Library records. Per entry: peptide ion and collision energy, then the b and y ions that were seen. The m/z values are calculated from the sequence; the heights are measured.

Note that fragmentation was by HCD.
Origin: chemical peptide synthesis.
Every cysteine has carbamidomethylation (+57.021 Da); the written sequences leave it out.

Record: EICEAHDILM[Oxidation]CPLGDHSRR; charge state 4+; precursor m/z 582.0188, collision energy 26
175.1190 45 y1
243.1339 56 b2
278.1591 112 y4^2
313.1703 56 y8^3
364.1833 11 y6^2
366.5138 56 y9^3
415.5256 90 y10^3
420.7254 22 y7^2
453.2203 79 y11^3
469.2518 595 y8^2
541.2527 22 b9^2
549.2671 618 y9^2
555.3110 67 y4
574.9436 123 y14^3
598.6226 247 y15^3
622.7848 550 y10^2
641.6368 281 y16^3
679.3268 168 y11^2
694.9804 999 y17^3
732.6751 11 y18^3
735.8688 34 y12^2
793.3823 101 y13^2
861.9117 45 y14^2
897.4304 22 y15^2
968.4142 22 b8

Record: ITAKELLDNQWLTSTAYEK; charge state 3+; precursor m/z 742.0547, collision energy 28
147.1128 50 y1
215.1390 150 b2
276.1554 60 y2
414.2711 30 b4
439.2187 110 y3
442.7580 20 b8^2
499.7795 110 b9^2
510.2558 90 y4
543.3137 70 b5
549.7769 30 y9^2
563.8088 260 b10^2
611.3035 100 y5
656.3978 140 b6
656.8484 130 b11^2
698.3356 320 y6
713.3904 40 b12^2
769.4818 140 b7
799.3832 999 y7
841.4252 40 y14^2
884.5088 130 b8
912.4673 949 y8
998.5517 80 b9
1005.5126 30 y17^2
1056.0364 30 y18^2
1098.5466 390 y9
1126.6102 360 b10
1312.6896 40 b11

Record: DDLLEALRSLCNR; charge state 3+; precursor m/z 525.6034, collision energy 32
175.1190 40 y1
231.0612 160 b2
289.1619 10 y2
344.1452 120 b3
403.2085 30 y6^2
449.1925 20 y3
457.2293 10 b4
459.7505 50 y7^2
495.2691 260 y8^2
559.7904 929 y9^2
616.3324 999 y10^2
649.3086 40 y5
672.8745 460 y11^2
730.3879 60 y12^2

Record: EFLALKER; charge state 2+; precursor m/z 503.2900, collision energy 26
175.1190 238 y1
277.1183 523 b2
304.1616 143 y2
308.6925 143 y5^2
365.2345 619 y6^2
390.2024 190 b3
432.2565 428 y3
438.7687 333 y7^2
461.2395 95 b4
545.3406 619 y4
616.3777 999 y5
729.4617 666 y6
831.4611 48 b7

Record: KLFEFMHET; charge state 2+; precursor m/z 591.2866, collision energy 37
120.0655 432 y1
242.1863 243 b2
386.1670 999 y3
517.2075 351 y4
793.3185 189 y6
796.4062 405 b6
933.4651 108 b7
940.3869 270 y7
1053.4709 135 y8